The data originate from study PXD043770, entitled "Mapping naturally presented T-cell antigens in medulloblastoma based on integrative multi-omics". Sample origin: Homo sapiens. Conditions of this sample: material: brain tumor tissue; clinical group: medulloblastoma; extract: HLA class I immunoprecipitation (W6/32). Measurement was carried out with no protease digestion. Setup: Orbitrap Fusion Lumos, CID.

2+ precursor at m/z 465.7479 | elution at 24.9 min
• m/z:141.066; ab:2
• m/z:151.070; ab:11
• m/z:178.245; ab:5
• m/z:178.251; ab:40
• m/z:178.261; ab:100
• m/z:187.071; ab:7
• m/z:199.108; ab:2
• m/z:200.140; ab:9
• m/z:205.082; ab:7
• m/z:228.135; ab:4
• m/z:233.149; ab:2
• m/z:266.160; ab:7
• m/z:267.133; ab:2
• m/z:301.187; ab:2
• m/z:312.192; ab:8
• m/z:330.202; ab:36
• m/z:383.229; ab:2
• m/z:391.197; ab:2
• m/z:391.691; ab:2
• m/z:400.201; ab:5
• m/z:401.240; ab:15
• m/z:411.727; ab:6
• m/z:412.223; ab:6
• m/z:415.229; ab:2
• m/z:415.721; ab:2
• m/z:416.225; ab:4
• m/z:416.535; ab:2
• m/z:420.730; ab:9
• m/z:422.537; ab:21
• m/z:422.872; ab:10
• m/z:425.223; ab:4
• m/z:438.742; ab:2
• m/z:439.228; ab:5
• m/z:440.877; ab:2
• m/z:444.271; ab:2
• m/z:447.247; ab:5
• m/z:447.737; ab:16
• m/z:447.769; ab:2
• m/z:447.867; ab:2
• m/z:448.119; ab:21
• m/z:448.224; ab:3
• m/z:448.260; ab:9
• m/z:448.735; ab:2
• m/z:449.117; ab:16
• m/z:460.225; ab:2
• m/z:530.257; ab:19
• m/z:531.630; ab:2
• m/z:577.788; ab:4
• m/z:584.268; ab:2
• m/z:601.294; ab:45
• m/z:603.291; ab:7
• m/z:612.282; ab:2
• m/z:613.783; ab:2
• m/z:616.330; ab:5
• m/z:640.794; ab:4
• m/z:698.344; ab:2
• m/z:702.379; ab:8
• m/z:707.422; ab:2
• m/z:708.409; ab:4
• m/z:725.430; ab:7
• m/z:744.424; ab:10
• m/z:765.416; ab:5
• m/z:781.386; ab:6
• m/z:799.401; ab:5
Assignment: GEKSQAPTL, 0.99
Modified residues: none | Monoisotopic mass: 929.4818 Da | Backbone bonds with an ion: 6 of 8 | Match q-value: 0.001 | Species: Homo sapiens | Order not fixed by the main ion series: G1-E2, S4-Q5
Labelled peaks:
- b2+, 187.071
- y2+, 233.149
- y3-H2O+, 312.192
- y3+, 330.202
- y4-H2O+, 383.229
- b8-H2O++, 391.197
- b8-NH3++, 391.691
- b8++, 400.201
- y4+, 401.240
- internal-KSQA, 415.229
- b5+, 530.257
- b6-NH3+, 584.268
- b6+, 601.294
- y6+, 616.330
- b7+, 698.344
- y7+, 744.424
- b8-H2O+, 781.386
- b8+, 799.401